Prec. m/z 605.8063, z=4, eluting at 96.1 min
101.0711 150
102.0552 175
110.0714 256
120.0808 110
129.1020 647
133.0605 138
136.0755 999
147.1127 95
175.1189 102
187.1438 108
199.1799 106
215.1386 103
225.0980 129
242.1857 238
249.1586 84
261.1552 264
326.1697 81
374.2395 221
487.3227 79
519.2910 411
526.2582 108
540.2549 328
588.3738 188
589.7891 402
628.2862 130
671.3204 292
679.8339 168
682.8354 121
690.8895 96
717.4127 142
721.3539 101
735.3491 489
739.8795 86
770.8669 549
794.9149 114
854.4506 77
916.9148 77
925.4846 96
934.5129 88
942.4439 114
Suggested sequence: C[+71.0371]RAPEVSQHVYQAYETILKN
Match probability: 70%
Assigned peaks: y1+ = 133.0605 | y2+ = 261.1552 | y3+ = 374.2395 | y4+ = 487.3227 | y5+ = 588.3738 | y6+ = 717.4127 | y12++ = 739.8795 | b5+ = 628.2862 | b8+ = 942.4439 | b9++ = 540.2549 | b10++ = 589.7891 | b11++ = 671.3204 | b12++ = 735.3491 | b13++ = 770.8669 | b15++ = 916.9148 | y13-H2O++ = 794.9149 | internal TI-CO = 187.1438 | internal TI = 215.1386 | internal LK = 242.1857 | internal PEV = 326.1697 | imm Q = 101.0711 | imm E = 102.0552 | imm H = 110.0714 | imm Y = 136.0755

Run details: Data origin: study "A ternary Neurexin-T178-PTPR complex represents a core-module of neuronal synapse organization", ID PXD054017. The study's record names Mus musculus and Rattus norvegicus. For digestion, trypsin was used. Note that fragmentation was by HCD.